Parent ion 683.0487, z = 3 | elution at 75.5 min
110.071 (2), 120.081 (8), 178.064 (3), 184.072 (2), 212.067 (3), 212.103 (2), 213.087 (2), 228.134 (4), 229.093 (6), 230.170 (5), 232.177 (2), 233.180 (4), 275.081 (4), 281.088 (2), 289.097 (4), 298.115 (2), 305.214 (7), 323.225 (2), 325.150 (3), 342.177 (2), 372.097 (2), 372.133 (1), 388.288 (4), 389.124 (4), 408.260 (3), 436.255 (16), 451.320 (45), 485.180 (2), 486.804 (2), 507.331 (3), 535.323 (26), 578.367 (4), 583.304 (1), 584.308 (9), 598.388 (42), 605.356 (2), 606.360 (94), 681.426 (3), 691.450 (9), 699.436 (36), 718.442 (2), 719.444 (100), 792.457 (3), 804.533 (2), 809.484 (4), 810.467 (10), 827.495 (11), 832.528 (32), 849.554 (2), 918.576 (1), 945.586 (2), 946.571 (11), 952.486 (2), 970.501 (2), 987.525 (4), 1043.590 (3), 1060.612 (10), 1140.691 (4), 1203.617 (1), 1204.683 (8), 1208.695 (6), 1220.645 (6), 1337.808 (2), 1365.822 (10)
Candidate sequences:
1. [TMTpro]-MVAIINNC[Carbamidomethyl]QTFK[TMTpro] 0.99
Share of listed intensity explained: 84%; Bonds covered: 11 of 11; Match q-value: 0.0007; Protein: Exocyst complex component 3 (Exoc3, Q62825); Protein positions: 500-511; Species: Rattus norvegicus; Neutral mass: 2046.124 Da; Termini: one end was not made by the enzyme; Residues the ladder does not order: none
Peak labels:
120.081 → F immonium
228.134 → int IN
229.093 → int NN
275.081 → int NC[Carbamidomethyl]
289.097 → int C[Carbamidomethyl]Q
305.214 → tag ion
342.177 → int INN
389.124 → int NNC[Carbamidomethyl]
408.260 → a1
436.255 → b1
451.320 → y1
507.331 → a2
535.323 → b2
578.367 → a3
598.388 → y2
606.360 → b3
681.426 → y3-H2O
691.450 → a4
699.436 → y3
719.444 → b4
804.533 → a5
809.484 → y4-H2O
810.467 → y4-NH3
827.495 → y4
832.528 → b5
918.576 → a6
946.571 → b6
970.501 → y5-NH3
987.525 → y5
1043.590 → b7-NH3
1060.612 → b7
1203.617 → b8-NH3
1220.645 → b8

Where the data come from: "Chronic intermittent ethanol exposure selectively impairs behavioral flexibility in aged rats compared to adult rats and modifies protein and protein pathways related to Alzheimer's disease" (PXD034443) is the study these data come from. Organism: Rattus norvegicus. Experimental condition: material: hippocampus; time: aged (70 weeks old at start); tmt mix: ethanol gavage and water gavage rats; fraction: 20. Proteolytic enzyme: trypsin. Mass spectrometer used: Q Exactive HF.